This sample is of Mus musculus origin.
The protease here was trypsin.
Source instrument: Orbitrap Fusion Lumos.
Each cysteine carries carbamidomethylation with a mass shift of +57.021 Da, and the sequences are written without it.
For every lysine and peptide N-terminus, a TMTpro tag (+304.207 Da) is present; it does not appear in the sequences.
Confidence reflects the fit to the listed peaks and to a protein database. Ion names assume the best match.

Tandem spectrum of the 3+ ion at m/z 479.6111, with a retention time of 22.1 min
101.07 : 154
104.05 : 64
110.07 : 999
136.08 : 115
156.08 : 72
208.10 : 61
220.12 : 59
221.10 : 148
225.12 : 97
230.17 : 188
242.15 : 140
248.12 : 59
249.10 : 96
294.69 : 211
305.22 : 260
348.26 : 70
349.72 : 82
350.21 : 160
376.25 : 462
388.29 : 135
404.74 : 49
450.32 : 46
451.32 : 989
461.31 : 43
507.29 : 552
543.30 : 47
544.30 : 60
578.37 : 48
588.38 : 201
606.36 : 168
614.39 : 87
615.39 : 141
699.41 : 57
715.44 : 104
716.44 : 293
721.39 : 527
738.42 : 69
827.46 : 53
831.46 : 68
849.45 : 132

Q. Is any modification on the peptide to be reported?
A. None to report.

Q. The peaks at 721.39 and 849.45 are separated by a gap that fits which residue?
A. The match is glutamine (Q): gap 128.06, residue mass 128.06.

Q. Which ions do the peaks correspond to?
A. [(101.07, "immonium Q"), (104.05, "immonium M"), (110.07, "immonium H"), (294.69, "y2++"), (305.22, "whole tag"), (348.26, "a1+"), (350.21, "y3-NH3++"), (376.25, "b1+"), (451.32, "y1+"), (507.29, "b2+"), (578.37, "a3+"), (588.38, "y2+"), (606.36, "b3+"), (699.41, "y3-NH3+"), (716.44, "y3+"), (721.39, "b4+"), (849.45, "b5+")]

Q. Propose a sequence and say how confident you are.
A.
#1 AMVDQHK: 99%